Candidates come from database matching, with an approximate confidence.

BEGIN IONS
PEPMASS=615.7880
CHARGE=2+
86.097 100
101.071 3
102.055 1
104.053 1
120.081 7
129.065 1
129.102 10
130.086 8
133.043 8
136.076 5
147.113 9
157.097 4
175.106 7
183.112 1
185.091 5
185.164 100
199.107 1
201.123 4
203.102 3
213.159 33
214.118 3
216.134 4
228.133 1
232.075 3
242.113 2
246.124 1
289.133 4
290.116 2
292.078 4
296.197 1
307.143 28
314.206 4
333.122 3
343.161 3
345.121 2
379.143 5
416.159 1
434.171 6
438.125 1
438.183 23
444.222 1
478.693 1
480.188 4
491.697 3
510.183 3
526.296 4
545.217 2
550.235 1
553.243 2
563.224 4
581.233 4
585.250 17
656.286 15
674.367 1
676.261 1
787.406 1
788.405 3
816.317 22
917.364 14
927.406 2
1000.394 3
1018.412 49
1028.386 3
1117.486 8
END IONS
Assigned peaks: 185.164: a2, 86.097: imm. L/I, 1018.412: y8, 213.159: b2, 307.143: y2, 438.183: y3, 816.317: y6, 585.250: y4, 656.286: y5, 917.364: y7, 129.102: y1-H2O, 147.113: y1, 130.086: y1-NH3, 133.043: imm. C(cam), 1117.486: y9, 120.081: imm. F, 175.106: internal TT-CO, 434.171: internal TTC[Carbamidomethyl]A, 379.143: internal C[Carbamidomethyl]AF, 185.091: internal TT-H2O, 201.123: internal VT, 292.078: internal MC[Carbamidomethyl], 314.206: b3, 480.188: internal TC[Carbamidomethyl]AF, 289.133: y2-H2O, 203.102: internal TT, 232.075: internal C[Carbamidomethyl]A, 333.122: internal TC[Carbamidomethyl]A, 510.183: internal C[Carbamidomethyl]AFM, 1000.394: y8-H2O, 290.116: y2-NH3, 183.112: internal VT-H2O, 296.197: b3-H2O, 104.053: imm. M, 550.235: y9-H2O²⁺
Sequences that fit:
- IVTTC[Carbamidomethyl]AFMC[Carbamidomethyl]K | secure, 99%
Calculated monoisotopic mass: 1229.5607 Da | Mass error: +0.6 ppm | Intensity explained: 88% | Precursor neutral mass: 1229.561 Da | Order taken from the database: none

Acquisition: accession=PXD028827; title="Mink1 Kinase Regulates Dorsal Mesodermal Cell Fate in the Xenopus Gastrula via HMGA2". In terms of species, the sample is from Xenopus tropicalis. Conditions of this sample: material: whole embryo lysate, soluble fraction; genotype: mink1 crispant; treatment: Cas9 with mink1 sgRNA injection; time: stage 12. The instrument used was LTQ Orbitrap Elite.